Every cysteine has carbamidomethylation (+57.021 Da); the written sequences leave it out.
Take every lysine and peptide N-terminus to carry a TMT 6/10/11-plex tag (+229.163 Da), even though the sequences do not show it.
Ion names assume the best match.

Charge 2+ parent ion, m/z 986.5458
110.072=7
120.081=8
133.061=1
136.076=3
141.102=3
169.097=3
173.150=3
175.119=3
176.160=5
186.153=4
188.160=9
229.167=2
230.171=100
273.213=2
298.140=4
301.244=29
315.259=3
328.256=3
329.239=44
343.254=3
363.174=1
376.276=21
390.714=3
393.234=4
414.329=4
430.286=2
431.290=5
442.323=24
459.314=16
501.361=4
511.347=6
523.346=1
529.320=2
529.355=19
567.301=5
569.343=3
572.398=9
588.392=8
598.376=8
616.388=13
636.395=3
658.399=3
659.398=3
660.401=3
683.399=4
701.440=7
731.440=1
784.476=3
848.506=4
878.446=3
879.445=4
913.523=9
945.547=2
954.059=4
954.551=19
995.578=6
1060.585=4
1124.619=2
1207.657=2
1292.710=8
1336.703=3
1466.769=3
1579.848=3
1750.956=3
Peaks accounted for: 376.28 = y1 +K, 636.40 = y3 +LM(ox), 329.24 = b1 +V, 442.32 = b2 +L, 529.36 = b3 +S, 616.39 = b4 +S, 784.48 = b6 +PA, 913.52 = b7 +E, 1060.59 = b8 +F, 1207.66 = b9 +F, 1336.70 = b10 +E, 459.31 = y2-CH4SO, 572.40 = y3-CH4SO, 701.44 = y4-CH4SO, 848.51 = y5-CH4SO, 995.58 = y6-CH4SO, 1124.62 = y7-CH4SO, 1292.71 = y9-CH4SO, 1466.77 = y11-CH4SO, 1579.85 = y12-CH4SO, 511.35 = b3-H2O, 598.38 = b4-H2O, 301.24 = a1, 414.33 = a2, 501.36 = a3, 588.39 = a4, 954.55 = precursor-CH4SO 2+, 141.10 = int PA-CO, 169.10 = int PA, 298.14 = int PAE, 120.08 = immonium F, 230.17 = whole tag
Matches:
1) VLSSPAEFFELM(ox)K | 0.99
Modifications: oxidation on M12; Molecular formula: C86[13C]8H148N16[15N]2O25S; Calculated mass: 1971.0793 Da; Precursor error: -1.1 ppm; Backbone bonds with an ion: 10 of 12; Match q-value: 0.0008; Protein match: CDP-diacylglycerol--glycerol-3-phosphate 3-phosphatidyltransferase, mitochondrial (Pgs1, Q8BHF7); Protein positions: 96-108; Species: Mus musculus

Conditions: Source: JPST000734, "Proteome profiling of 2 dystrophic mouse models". The analysed material came from Mus musculus. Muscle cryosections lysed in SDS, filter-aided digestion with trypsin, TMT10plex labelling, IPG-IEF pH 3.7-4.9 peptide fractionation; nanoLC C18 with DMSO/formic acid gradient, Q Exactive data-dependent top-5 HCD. Sample details: strain: C57BL/6 background; material: tibialis anterior muscle; health: mixed: healthy and Duchenne muscular dystrophy models; time: 16 weeks of age; multiplexed genotypes: wild type, mdx, mdx52 (3 mice each); fraction: IEF fraction 56. Enzyme: trypsin. Instrument and fragmentation method: Q Exactive, HCD.